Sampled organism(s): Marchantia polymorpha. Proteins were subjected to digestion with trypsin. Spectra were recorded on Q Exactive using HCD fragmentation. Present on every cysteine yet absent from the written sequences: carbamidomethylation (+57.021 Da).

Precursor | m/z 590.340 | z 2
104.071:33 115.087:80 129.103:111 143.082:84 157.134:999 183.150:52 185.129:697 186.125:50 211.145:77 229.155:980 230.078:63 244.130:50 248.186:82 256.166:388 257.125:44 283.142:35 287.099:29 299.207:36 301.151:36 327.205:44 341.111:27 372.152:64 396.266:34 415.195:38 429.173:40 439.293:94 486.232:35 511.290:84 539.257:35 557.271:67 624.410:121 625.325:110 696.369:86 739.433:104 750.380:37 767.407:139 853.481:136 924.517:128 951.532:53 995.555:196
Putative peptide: AIAANDGKPLPL (prob. 99%)
Modifications: none
Chemical formula: C53H90N14O16
Calculated mass: 1178.6659 Da
Explained intensity: 81%
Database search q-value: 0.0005
Protein: Uncharacterized protein (AXG93_1615s1000, A0A176VUL2)
Location: 99-110
Protein's organism: Marchantia polymorpha
Observed mass: 1178.665 Da
Order taken from the database: A1-I2, G7-K8, P9-L10, P11-L12
Matched peaks: internal AA-CO (115.087), internal AA (143.082), a2 (157.134), b2 (185.129), internal GK (186.125), y2-H2O (211.145), y2 (229.155), internal ND (230.078), b3 (256.166), internal AAN (257.125), internal NDG (287.099), a4 (299.207), internal DGK (301.151), b4 (327.205), internal AAND (372.152), internal NDGK (415.195), y4 (439.293), y6 (624.410), y7 (739.433), y8 (853.481), y9 (924.517), b10 (951.532), y10 (995.555)